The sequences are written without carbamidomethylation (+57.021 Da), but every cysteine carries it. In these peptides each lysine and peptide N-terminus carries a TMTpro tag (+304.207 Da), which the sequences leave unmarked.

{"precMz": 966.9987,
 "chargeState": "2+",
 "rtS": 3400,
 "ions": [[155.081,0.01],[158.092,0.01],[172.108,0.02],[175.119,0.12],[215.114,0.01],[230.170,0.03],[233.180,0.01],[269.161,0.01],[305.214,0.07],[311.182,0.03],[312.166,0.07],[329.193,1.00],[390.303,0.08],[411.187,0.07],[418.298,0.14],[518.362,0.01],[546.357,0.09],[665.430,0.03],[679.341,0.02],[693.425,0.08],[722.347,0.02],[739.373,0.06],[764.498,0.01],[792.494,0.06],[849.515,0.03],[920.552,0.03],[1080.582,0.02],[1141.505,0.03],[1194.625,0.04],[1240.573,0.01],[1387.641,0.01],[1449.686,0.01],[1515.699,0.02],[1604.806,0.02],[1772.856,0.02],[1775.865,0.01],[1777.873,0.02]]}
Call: IQFVGACNPPTDPGR, probability 99%
Monoisotopic mass: 1931.9848 Da
Mass error: -1.0 ppm
Intensity explained: 93%
Backbone bonds with an ion: 10 of 14
Measured neutral mass: 1931.983 Da
Residues whose order the peaks leave open: P9-D12, P13-G14
Assigned peaks: 175.119 -> y1, 329.193 -> y3, 739.373 -> y7, 1141.505 -> y11, 1240.573 -> y12, 1387.641 -> y13, 1515.699 -> y14, 418.298 -> b1, 546.357 -> b2, 693.425 -> b3, 792.494 -> b4, 849.515 -> b5, 920.552 -> b6, 1080.582 -> b7, 1194.625 -> b8, 1604.806 -> b12, 158.092 -> y1-NH3, 215.114 -> y2-NH3, 311.182 -> y3-H2O, 312.166 -> y3-NH3, 722.347 -> y7-NH3, 390.303 -> a1, 518.362 -> a2, 665.430 -> a3, 764.498 -> a4, 155.081 -> internal PG, 411.187 -> internal PPTD, 305.214 -> whole tag

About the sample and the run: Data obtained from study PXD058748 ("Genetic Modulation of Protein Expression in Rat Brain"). The specimen is from Rattus norvegicus. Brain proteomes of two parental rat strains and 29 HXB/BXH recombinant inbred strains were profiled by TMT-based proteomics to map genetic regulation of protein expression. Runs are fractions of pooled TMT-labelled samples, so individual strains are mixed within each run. Sample details: material: whole brain. The proteins underwent trypsin digestion. Mass spectrometer Orbitrap Fusion, fragmentation HCD.